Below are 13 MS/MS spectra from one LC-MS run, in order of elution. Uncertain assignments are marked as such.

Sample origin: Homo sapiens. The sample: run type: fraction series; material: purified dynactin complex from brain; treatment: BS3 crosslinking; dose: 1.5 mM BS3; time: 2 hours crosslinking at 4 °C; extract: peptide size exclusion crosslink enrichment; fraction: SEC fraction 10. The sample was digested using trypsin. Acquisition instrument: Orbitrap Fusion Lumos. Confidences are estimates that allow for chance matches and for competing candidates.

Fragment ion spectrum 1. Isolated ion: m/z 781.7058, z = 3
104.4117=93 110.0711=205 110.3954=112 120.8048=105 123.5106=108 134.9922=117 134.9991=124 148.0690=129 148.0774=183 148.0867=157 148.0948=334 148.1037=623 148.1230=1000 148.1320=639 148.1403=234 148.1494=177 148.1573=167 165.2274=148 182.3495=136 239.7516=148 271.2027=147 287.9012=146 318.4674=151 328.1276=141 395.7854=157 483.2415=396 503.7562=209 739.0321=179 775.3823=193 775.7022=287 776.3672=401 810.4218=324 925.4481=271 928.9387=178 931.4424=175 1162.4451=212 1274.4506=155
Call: EQRVHLENMGSHDIVDGNHR (0.60)
Assignments:
imm. H: 110.0711
y2-NH3++: 148.0774
y4+: 483.2415
b8++: 503.7562
precursor-H2O+++: 775.7022
y7+: 810.4218
y8+: 925.4481

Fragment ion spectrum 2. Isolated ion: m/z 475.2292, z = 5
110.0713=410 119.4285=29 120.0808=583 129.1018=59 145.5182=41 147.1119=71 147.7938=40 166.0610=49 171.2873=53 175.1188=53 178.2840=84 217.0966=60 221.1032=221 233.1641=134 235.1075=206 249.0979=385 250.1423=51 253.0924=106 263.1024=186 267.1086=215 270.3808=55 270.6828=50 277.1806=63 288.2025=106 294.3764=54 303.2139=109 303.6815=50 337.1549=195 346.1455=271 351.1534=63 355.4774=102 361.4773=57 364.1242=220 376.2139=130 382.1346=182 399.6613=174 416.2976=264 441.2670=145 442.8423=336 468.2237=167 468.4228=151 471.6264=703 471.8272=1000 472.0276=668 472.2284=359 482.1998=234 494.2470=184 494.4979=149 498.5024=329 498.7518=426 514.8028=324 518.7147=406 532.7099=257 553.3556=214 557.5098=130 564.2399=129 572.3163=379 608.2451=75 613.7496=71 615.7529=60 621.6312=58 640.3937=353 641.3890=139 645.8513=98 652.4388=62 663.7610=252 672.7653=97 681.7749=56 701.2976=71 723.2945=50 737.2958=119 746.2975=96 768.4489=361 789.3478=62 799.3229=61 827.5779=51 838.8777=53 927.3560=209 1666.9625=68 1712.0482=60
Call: EHDYRDEHFDFIQSHIRK (0.99)
Assignments:
imm. H: 110.0713
imm. F: 120.0808
y1-H2O+: 129.1018
y1+: 147.1119
FD-CO internal: 235.1075
b2-H2O+: 249.0979
HD internal: 253.0924
FD internal: 263.1024
b2+: 267.1086
y4++: 277.1806
y2+: 303.2139
b5++: 351.1534
b8+++: 361.4773
b3-H2O+: 364.1242
y6-NH3++: 376.2139
b3+: 382.1346
b6-H2O++: 399.6613
y3+: 416.2976
y7++: 441.2670
precursor-H2O^5: 471.6264
precursor-NH3^5: 471.8272
precursor-NH3^5 iso1: 472.0276
precursor-NH3^5 iso2: 472.2284
y8++: 514.8028
b8-H2O++: 532.7099
y4+: 553.3556
YRDE internal: 564.2399
y9++: 572.3163
y5+: 640.3937
y10++: 645.8513
b10-H2O++: 663.7610
b10++: 672.7653
b5+: 701.2976
b11-H2O++: 737.2958
b11++: 746.2975
y6+: 768.4489
b7-H2O+: 927.3560

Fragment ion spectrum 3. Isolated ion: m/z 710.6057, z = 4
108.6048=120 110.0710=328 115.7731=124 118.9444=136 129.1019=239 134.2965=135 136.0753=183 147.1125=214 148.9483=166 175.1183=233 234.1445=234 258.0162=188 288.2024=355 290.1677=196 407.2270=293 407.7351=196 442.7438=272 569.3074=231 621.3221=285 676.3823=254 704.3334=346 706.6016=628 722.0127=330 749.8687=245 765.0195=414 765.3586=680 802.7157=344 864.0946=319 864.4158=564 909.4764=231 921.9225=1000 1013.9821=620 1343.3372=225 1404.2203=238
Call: RLQEANMRLEQENDDLAHELVTSK (0.90)
Assignments:
imm. H: 110.0710
y1-H2O+: 129.1019
y1+: 147.1125
y2+: 234.1445
y7++: 407.2270
y8++: 442.7438
b10++: 621.3221
y6+: 676.3823
b18+++: 722.0127
b12++: 749.8687
b19+++: 765.0195
b19+++ iso1: 765.3586
b20+++: 802.7157
b14++: 864.4158
b15++: 921.9225
b17++: 1013.9821

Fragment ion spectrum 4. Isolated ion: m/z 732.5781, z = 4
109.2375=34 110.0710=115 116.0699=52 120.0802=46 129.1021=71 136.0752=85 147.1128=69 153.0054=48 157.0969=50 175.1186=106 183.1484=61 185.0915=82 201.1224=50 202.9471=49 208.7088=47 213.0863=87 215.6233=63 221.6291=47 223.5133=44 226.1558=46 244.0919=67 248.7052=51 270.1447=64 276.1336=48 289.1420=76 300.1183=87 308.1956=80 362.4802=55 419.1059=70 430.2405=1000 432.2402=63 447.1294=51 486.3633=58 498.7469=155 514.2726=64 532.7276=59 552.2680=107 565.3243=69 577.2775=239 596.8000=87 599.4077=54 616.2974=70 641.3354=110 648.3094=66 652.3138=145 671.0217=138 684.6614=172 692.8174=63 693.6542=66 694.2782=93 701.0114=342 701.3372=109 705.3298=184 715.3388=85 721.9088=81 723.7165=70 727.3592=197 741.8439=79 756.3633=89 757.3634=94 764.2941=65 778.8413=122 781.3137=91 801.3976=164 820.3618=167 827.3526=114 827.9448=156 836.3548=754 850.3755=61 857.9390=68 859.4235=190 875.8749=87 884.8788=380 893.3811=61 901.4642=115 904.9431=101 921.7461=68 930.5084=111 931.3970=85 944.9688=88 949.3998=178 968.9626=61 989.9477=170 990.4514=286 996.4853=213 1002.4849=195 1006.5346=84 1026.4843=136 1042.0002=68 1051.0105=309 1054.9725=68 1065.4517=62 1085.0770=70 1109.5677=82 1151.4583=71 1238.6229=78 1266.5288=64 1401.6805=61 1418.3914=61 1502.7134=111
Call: DGDSYRSPWSNKYDPPLEDGAM[Oxidation]PSAR (0.99)
Assignments:
imm. Y: 136.0752
y1+: 175.1186
y4++: 215.6233
DGA internal: 244.0919
y5++: 289.1420
PPL internal: 308.1956
y4+: 430.2405
b9++: 532.7276
PPLED internal: 552.2680
y5+: 577.2775
y7-CH4SO+: 641.3354
y6+: 648.3094
b6+: 694.2782
y7+: 705.3298
y8-CH4SO+: 756.3633
b7-NH3+: 764.2941
b13++: 778.8413
b7+: 781.3137
y8+: 820.3618
b14-H2O++: 827.3526
b14++: 836.3548
b15-H2O++: 875.8749
b15++: 884.8788
y9-H2O+: 931.3970
y9+: 949.3998
b17++: 989.9477
b17++ iso1: 990.4514
b10+: 1151.4583

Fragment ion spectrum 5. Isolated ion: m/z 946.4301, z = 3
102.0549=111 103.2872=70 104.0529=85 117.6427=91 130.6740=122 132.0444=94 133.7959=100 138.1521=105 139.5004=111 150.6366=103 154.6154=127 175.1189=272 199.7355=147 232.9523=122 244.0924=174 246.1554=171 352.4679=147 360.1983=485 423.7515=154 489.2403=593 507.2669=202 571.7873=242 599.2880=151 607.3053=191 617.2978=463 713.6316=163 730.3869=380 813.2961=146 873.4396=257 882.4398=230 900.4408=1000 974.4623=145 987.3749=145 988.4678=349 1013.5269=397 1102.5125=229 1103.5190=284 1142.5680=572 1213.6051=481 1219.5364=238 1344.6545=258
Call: unassigned

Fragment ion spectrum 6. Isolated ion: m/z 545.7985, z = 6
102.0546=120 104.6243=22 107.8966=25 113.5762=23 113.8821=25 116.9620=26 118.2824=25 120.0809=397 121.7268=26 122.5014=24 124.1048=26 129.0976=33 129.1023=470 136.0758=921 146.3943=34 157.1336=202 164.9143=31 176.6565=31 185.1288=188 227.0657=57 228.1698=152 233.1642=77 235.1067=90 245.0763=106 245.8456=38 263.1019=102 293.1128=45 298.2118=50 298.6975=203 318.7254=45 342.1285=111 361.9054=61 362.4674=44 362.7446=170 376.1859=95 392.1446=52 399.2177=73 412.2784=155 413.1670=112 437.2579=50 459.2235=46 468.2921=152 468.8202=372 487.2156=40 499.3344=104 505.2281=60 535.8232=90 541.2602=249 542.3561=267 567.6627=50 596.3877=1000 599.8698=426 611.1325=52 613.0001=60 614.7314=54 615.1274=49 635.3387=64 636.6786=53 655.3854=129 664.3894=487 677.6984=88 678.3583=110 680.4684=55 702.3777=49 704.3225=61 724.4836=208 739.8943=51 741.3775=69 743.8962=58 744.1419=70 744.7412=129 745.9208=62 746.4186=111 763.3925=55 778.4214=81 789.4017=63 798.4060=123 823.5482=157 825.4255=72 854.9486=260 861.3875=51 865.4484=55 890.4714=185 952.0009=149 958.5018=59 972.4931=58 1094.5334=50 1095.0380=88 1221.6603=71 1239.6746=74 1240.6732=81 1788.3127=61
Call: IAILHENFTTVKPEDAYEDFIVKPPVRK (0.99)
Assignments:
imm. E: 102.0546
imm. F: 120.0809
y1-H2O+: 129.1023
imm. Y: 136.0758
a2+: 157.1336
b2+: 185.1288
ED-H2O internal: 227.0657
VK internal: 228.1698
AY internal: 235.1067
ED internal: 245.0763
DF internal: 263.1019
YE internal: 293.1128
b3+: 298.2118
y5++: 298.6975
PED internal: 342.1285
y9+++: 361.9054
y6++: 362.7446
DFI internal: 376.1859
EDF internal: 392.1446
y7++: 412.2784
PEDA internal: 413.1670
y8++: 468.8202
y4+: 499.3344
EDFI internal: 505.2281
y9++: 542.3561
y5+: 596.3877
y10++: 599.8698
y11-H2O++: 655.3854
y11++: 664.3894
y17+++: 677.6984
y6+: 724.4836
y12++: 745.9208
y12++ iso1: 746.4186
y7+: 823.5482
b15++: 854.9486
b16++: 890.4714
y16++: 952.0009
b11-H2O+: 1221.6603
b11+: 1239.6746
b11+ iso1: 1240.6732

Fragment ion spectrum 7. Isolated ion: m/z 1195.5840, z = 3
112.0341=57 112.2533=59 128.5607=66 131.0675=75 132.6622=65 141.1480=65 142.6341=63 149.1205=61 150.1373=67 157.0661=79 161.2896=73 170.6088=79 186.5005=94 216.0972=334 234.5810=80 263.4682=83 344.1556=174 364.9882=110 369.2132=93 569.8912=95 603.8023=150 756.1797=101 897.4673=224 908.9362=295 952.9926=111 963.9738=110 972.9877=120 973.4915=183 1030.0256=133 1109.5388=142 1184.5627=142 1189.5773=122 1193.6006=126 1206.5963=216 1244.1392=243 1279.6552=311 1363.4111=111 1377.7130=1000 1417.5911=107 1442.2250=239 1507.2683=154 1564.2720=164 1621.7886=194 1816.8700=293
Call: SQQNDEEPVATSQLLKPHTTSSPPDMSPFFLR (0.90)
Assignments:
b2+: 216.0972
b3+: 344.1556
PVAT internal: 369.2132
y10++: 603.8023
y7+: 897.4673
y16++: 908.9362
y17-H2O++: 963.9738
y17++: 972.9877
y17++ iso1: 973.4915
y9+: 1109.5388
precursor-H2O+++: 1189.5773
y21++: 1193.6006
y10+: 1206.5963
y22++: 1244.1392
y23++: 1279.6552
y25++: 1377.7130
y26++: 1442.2250
y28++: 1564.2720
y16+: 1816.8700

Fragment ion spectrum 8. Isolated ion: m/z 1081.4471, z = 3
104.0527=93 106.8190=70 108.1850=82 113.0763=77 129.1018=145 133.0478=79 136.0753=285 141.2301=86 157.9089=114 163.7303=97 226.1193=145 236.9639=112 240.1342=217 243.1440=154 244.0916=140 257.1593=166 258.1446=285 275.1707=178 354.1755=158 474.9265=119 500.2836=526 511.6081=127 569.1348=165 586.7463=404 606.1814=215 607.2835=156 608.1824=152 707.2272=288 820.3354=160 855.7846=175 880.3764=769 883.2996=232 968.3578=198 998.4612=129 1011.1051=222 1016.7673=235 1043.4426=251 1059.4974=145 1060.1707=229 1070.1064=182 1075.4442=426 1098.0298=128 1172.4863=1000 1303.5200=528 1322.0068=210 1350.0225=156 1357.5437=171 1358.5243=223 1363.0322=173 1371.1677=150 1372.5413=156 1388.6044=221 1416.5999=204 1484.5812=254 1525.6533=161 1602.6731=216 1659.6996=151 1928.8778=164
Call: none found

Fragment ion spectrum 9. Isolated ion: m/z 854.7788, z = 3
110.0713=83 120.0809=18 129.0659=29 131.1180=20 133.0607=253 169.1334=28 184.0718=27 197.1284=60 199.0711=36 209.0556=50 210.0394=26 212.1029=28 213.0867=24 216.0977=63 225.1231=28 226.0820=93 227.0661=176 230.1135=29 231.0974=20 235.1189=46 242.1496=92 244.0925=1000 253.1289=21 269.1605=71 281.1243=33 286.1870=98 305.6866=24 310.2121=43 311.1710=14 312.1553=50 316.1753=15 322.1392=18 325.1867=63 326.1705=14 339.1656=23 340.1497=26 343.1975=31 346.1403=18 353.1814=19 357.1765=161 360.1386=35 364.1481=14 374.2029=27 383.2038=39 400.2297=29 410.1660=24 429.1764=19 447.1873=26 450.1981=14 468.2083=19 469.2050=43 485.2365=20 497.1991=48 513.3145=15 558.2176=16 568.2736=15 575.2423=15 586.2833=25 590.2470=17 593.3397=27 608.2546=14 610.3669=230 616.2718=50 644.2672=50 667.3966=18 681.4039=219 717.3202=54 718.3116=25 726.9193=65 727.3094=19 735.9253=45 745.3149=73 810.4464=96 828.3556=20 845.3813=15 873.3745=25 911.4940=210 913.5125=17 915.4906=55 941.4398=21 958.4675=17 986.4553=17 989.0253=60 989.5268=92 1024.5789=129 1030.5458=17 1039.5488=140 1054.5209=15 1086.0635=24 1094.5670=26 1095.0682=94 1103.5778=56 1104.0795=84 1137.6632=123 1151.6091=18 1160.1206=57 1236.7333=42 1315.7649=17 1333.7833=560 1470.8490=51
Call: no reliable match

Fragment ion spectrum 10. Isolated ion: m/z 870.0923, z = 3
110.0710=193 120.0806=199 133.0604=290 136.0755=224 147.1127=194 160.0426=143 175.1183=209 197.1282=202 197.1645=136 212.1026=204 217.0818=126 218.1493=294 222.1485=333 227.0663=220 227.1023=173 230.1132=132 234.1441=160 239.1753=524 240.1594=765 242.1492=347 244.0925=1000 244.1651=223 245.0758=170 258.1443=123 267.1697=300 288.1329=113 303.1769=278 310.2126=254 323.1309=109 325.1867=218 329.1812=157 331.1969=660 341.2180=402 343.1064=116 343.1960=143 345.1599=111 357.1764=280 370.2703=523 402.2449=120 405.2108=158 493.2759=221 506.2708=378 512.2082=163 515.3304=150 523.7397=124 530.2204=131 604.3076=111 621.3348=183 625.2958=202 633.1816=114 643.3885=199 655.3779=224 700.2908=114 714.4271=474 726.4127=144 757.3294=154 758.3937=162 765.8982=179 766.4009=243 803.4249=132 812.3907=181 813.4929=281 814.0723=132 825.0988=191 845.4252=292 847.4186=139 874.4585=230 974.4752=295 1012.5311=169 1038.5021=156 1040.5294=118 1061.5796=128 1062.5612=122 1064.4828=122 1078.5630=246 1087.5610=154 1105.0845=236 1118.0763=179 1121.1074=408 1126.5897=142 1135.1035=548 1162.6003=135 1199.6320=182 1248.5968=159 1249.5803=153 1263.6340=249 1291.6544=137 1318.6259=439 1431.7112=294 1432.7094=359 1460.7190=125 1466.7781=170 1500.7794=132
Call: GAIYLAEEAC[Carbamidomethyl]PGISDTM[Oxidation]VAQLVQR (0.90)
Assignments:
imm. Y: 136.0755
y1+: 175.1183
b3+: 242.1492
y2+: 303.1769
y3+: 402.2449
b4+: 405.2108
y4+: 515.3304
y5+: 643.3885
y6+: 714.4271
y14++: 765.8982
y14++ iso1: 766.4009
y7+: 813.4929
b8+: 847.4186
y9+: 1061.5796
y11-CH4SO+: 1199.6320
y11+: 1263.6340

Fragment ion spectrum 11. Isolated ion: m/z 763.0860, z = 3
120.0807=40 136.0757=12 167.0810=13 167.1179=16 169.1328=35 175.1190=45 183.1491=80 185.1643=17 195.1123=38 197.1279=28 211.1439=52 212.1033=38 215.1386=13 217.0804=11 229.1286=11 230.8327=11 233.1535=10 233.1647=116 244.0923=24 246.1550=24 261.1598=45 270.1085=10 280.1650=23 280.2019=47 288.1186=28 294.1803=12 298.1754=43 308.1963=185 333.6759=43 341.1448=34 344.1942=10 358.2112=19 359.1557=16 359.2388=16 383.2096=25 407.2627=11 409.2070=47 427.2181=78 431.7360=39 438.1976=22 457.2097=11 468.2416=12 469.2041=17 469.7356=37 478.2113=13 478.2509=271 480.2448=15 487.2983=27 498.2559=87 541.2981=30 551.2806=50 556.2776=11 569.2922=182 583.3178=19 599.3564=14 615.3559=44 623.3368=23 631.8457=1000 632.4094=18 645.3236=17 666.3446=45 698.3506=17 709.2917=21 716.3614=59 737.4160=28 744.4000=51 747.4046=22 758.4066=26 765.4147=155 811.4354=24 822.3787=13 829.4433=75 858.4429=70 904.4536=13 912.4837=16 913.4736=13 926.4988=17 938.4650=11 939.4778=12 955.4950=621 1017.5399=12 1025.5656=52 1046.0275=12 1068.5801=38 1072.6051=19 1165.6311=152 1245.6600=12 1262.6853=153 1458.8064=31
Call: SRPEEVLTLPYC[Carbamidomethyl]LLQEVLK (0.50)
Assignments:
imm. Y: 136.0757
y9++: 583.3178
y10-NH3++: 623.3368
y10++: 631.8457
b6+: 698.3506
b7+: 811.4354
b8+: 912.4837
b9+: 1025.5656
y9+: 1165.6311
y10-NH3+: 1245.6600
y10+: 1262.6853
y12-H2O+: 1458.8064

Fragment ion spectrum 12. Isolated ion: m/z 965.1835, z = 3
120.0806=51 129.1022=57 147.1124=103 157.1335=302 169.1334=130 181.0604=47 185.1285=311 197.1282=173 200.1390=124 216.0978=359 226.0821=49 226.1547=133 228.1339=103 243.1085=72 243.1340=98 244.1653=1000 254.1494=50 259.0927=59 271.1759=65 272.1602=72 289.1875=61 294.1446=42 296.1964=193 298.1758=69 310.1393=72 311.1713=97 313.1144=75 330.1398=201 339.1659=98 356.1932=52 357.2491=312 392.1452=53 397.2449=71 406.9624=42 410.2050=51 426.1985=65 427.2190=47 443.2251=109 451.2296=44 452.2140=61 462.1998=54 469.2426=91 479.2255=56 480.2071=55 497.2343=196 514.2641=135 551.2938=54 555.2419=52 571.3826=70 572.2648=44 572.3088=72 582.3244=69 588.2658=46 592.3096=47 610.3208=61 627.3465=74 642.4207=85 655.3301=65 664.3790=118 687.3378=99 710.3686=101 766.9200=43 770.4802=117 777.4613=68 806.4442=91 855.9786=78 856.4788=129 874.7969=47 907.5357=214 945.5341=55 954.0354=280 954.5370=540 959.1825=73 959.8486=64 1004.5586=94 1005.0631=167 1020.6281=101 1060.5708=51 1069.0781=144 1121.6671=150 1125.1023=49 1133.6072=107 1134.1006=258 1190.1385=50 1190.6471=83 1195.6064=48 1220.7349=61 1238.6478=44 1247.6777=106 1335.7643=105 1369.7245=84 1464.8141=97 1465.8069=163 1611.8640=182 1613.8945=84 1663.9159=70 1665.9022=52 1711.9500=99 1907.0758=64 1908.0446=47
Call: unassigned

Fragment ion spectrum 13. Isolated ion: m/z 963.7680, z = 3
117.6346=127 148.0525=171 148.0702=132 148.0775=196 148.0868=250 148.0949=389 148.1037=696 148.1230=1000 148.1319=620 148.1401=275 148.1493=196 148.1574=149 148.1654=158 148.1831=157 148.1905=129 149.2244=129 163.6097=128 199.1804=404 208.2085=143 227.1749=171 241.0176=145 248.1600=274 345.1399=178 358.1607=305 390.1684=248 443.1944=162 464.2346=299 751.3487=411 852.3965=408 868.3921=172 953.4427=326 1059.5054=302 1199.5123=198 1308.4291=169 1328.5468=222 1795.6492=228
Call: LIDETQDMLLEM[Oxidation]LEDMTTGTESETK (0.85)
Assignments:
a2+: 199.1804
b2+: 227.1749
y2+: 248.1600
TQD internal: 345.1399
IDE internal: 358.1607
LEM[Oxidation] internal: 390.1684
y4+: 464.2346
y7+: 751.3487
y8+: 852.3965
y9+: 953.4427
b9+: 1059.5054
y11+: 1199.5123
y12+: 1328.5468